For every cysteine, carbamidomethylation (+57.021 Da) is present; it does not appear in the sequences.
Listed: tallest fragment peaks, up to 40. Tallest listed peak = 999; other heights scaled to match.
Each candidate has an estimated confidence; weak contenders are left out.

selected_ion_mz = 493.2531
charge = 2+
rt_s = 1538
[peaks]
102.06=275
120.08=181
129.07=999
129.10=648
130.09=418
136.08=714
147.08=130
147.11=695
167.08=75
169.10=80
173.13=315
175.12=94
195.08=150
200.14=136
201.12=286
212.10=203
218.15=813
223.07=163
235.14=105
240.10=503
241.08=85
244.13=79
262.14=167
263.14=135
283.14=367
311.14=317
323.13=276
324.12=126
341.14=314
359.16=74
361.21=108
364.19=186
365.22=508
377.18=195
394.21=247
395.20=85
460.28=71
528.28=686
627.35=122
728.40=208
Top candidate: EQTVYFAK (prob. 0.99)
Modified residues: none | Mass error: +0.0 ppm | Protein match: Mitochondrial processing peptidase (PTTT1_LOCUS9758, A0A8J9S0U3) | Species: Phaeodactylum tricornutum | Observed mass: 984.492 Da | Residues whose order the peaks leave open: E1-Q2
Peak annotations: 102.06 [a(1)]; 120.08 [imm. F]; 129.10 [y(1)-H2O]; 130.09 [y(1)-NH3]; 136.08 [imm. Y]; 147.11 [y(1)]; 200.14 [y(2)-H2O]; 201.12 [y(2)-NH3]; 218.15 [y(2)]; 235.14 [int VY-CO]; 240.10 [b(2)-H2O]; 241.08 [b(2)-NH3]; 263.14 [int VY]; 283.14 [int YF-CO]; 311.14 [int YF]; 341.14 [b(3)-H2O]; 359.16 [b(3)]; 364.19 [int TVY]; 365.22 [y(3)]; 528.28 [y(4)]; 627.35 [y(5)]; 728.40 [y(6)]

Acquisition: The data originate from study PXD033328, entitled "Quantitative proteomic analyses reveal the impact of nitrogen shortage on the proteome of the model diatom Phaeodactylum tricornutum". Sample species: Phaeodactylum tricornutum. The study provides a reference proteome of the model diatom Phaeodactylum tricornutum under nitrogen shortage. Cells were grown for 7 days in triplicate flasks in nitrogen-rich (10N10P) or nitrate-free (00N10P) artificial seawater medium, and proteomes were compared by label-free quantitative proteomics. The sample: strain: Pt1 CCMP2561; material: cells; time: 7 days. Proteolysis: trypsin. Instrument: Q Exactive HF, HCD.